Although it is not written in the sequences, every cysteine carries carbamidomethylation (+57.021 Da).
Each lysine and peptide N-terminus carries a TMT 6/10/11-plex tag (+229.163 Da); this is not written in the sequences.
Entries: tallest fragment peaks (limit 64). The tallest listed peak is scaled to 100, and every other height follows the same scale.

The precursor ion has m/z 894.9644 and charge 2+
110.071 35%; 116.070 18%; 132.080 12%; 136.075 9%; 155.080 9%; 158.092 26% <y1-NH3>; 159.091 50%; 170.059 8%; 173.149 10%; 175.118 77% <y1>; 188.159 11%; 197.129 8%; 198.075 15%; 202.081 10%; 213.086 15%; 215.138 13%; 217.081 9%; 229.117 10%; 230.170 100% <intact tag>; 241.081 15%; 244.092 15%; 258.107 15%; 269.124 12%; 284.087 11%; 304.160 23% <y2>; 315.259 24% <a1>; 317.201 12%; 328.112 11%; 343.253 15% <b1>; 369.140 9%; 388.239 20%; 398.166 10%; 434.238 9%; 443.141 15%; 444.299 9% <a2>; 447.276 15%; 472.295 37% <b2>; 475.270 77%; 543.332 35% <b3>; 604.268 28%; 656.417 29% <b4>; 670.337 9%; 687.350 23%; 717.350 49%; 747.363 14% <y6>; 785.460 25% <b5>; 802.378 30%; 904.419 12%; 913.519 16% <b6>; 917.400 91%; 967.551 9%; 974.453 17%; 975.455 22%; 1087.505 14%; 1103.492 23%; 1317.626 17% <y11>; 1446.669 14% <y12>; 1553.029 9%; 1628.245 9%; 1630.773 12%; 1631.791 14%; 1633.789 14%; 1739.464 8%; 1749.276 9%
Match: IEALEQENSELER
Confidence: confident
PTMs: only the fixed ones | Monoisotopic mass: 1787.9104 Da | Backbone bonds with an ion: 9 of 12 | Protein: Girdin (CCDC88A, Q3V6T2) | Protein positions: 658-670 | Taxon: Homo sapiens | Neutral mass: 1787.914 Da

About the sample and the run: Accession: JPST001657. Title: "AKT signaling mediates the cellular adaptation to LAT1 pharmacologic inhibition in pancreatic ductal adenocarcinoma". The sample derives from Homo sapiens. The sample: strain: MIA PaCa-2; material: cells. Proteins were cut into peptides with trypsin. Note that the instrument was Q Exactive.